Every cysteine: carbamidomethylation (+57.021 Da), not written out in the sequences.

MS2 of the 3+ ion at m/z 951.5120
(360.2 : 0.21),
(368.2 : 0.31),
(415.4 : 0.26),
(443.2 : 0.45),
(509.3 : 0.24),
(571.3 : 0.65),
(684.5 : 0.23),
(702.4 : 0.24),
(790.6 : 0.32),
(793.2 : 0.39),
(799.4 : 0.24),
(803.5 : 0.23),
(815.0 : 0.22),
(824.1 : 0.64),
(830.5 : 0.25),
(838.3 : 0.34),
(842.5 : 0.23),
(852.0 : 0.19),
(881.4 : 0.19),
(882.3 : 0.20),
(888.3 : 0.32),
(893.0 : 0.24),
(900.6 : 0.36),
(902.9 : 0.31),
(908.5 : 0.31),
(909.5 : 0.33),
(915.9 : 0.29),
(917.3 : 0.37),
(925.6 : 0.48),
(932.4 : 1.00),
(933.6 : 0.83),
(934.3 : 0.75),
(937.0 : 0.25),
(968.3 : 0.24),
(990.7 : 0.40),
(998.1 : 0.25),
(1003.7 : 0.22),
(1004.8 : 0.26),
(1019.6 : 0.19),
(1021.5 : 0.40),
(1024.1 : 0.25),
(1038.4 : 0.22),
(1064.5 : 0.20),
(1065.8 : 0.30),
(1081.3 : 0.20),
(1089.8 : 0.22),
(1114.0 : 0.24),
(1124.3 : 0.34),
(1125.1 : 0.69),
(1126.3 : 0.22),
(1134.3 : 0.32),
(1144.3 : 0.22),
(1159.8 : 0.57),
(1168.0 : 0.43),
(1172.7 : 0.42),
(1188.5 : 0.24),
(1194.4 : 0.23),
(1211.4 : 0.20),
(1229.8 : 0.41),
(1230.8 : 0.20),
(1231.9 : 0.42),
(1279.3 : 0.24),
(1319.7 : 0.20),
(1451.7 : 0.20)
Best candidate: unassigned
Precursor neutral mass: 2851.514 Da

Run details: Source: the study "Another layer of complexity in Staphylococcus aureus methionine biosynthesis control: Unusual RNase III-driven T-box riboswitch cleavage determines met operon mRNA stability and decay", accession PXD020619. Species sampled: Staphylococcus aureus subsp. aureus str. Newman. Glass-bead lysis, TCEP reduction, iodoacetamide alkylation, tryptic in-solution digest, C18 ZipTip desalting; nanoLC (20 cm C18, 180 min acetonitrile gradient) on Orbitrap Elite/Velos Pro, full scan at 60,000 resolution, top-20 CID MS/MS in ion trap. Enzyme used for proteolysis: trypsin. Fragmentation was done with CID. Fragments were measured at unit resolution, so match them within 0.5 m/z.